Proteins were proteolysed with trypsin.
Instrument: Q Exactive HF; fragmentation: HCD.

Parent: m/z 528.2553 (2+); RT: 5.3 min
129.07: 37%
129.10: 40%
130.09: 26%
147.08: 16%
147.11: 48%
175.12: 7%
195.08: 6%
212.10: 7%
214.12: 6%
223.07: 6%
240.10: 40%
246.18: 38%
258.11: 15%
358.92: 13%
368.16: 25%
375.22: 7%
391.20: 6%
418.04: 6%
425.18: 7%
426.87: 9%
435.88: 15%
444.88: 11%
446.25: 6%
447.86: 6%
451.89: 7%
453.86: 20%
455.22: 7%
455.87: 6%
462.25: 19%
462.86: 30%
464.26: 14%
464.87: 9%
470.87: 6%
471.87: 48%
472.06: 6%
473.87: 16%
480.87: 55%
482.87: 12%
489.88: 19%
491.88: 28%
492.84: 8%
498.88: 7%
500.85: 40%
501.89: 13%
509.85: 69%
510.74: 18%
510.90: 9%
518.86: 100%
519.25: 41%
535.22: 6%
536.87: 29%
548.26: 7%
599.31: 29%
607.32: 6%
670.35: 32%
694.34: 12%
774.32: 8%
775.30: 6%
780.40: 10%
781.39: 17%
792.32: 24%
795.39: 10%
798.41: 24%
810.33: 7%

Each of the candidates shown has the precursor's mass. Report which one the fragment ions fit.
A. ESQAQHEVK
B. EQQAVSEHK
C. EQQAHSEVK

Candidate C.

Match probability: 0.99
Annotation: 129.10 -> y1-H2O+; 130.09 -> y1-NH3+; 147.11 -> y1+; 240.10 -> b2-H2O+; 246.18 -> y2+; 258.11 -> b2+; 368.16 -> b3-H2O+; 375.22 -> y3+; 391.20 -> y7-NH3++; 425.18 -> int(AHSE); 455.22 -> y8-NH3++; 462.25 -> y4+; 519.25 -> precursor-H2O++; 599.31 -> y5+; 670.35 -> y6+; 780.40 -> y7-H2O+; 781.39 -> y7-NH3+; 792.32 -> b7-H2O+; 798.41 -> y7+; 810.33 -> b7+